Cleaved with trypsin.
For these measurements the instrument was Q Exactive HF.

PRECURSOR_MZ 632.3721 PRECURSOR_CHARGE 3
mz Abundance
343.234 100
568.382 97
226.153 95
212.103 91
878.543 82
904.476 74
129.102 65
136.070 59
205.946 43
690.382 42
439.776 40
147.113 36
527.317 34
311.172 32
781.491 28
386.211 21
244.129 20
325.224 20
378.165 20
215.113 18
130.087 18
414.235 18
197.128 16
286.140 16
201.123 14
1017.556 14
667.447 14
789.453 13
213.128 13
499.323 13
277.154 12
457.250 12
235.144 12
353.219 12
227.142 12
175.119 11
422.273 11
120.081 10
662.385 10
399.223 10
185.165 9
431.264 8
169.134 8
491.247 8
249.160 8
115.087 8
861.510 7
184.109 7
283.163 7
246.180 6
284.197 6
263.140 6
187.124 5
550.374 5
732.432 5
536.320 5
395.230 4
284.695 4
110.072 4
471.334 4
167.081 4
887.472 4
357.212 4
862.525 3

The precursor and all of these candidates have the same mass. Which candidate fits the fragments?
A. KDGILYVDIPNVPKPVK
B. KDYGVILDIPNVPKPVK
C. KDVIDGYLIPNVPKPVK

Final answer: A, KDGILYVDIPNVPKPVK.

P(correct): 0.99
Assignments: 147.113 (y1) | 246.180 (y2) | 343.234 (y3) | 471.334 (y4) | 568.382 (y5) | 284.695 (y5²⁺) | 667.447 (y6) | 781.491 (y7) | 878.543 (y8) | 439.776 (y8²⁺) | 244.129 (b2) | 414.235 (b4) | 527.317 (b5) | 690.382 (b6) | 789.453 (b7) | 395.230 (b7²⁺) | 904.476 (b8) | 1017.556 (b9) | 129.102 (y1-H2O) | 130.087 (y1-NH3) | 325.224 (y3-H2O) | 861.510 (y8-NH3) | 431.264 (y8-NH3²⁺) | 732.432 (y13-H2O²⁺) | 499.323 (a5) | 662.385 (a6) | 169.134 (int(VP-CO)) | 184.109 (int(PN-CO)) | 197.128 (int(VP)) | 212.103 (int(PN)) | 226.153 (int(PK)) | 235.144 (int(YV-CO)) | 249.160 (int(LY-CO)) | 263.140 (int(YV)) | 277.154 (int(LY)) | 284.197 (int(GIL)) | 286.140 (int(DGI)) | 311.172 (int(PNV)) | 378.165 (int(YVD)) | 399.223 (int(DGIL)) | 422.273 (int(VPKP)) | 491.247 (int(LYVD)) | 536.320 (int(PNVPK))